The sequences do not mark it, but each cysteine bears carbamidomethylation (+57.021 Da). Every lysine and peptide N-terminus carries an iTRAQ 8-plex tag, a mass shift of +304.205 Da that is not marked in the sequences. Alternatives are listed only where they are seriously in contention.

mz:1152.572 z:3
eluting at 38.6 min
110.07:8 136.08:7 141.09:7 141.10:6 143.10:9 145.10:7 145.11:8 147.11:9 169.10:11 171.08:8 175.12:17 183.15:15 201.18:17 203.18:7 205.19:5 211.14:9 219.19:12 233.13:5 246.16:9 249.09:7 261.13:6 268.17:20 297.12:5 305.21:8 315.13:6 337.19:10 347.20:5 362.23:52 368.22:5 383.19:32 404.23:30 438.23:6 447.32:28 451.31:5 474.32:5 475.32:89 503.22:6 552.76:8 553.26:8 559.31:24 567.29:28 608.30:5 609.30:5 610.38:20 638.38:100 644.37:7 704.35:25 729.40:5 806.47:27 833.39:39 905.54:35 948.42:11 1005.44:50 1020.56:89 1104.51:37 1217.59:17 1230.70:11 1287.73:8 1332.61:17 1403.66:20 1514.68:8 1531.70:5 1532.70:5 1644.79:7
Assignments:
175.12 → y1
246.16 → y2
347.20 → y3
404.23 → y4
567.29 → y5
704.35 → y6
833.39 → y7
948.42 → y8
1005.44 → y9
503.22 → y9^2
1104.51 → y10
552.76 → y10^2
1217.59 → y11
609.30 → y11^2
1332.61 → y12
1403.66 → y13
1531.70 → y14
1644.79 → y15
362.23 → b1
475.32 → b2
638.38 → b3
806.47 → b5
905.54 → b6
1020.56 → b7
1230.70 → b9
1287.73 → b10
1514.68 → y14-NH3
447.32 → a2
610.38 → a3
141.10 → PA-CO internal
169.10 → PA internal
183.15 → PL-CO internal
211.14 → PL internal
249.09 → TM[+15.9949] internal
261.13 → YP internal
268.17 → PAV internal
315.13 → QAD internal
383.19 → PAVD internal
110.07 → immonium H
136.08 → immonium Y
305.21 → cleaved tag
553.26 → y10^2 M+1
1532.70 → y14 M+1
Candidates, best first:
1. GIYPAVDPLGSTSTM[+15.9949]LQADIVGDEHYGTAR at M+1, 99%
Monoisotopic mass: 3453.7029 Da
Matched intensity: 85%
Backbone bonds with an ion: 23 of 29
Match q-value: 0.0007
Protein: ATP synthase subunit beta (atpD, B0JFM7)
Position in protein: 349-378
Species: Microcystis aeruginosa
Stretches of unproven order: P4-A5, P8-L9, S11-M15

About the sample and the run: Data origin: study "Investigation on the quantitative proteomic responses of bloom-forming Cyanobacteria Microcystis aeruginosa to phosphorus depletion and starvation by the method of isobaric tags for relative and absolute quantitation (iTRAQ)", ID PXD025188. organism=Microcystis aeruginosa. Proteolytic enzyme: trypsin. Instrument = Q Exactive HF; fragmentation = HCD.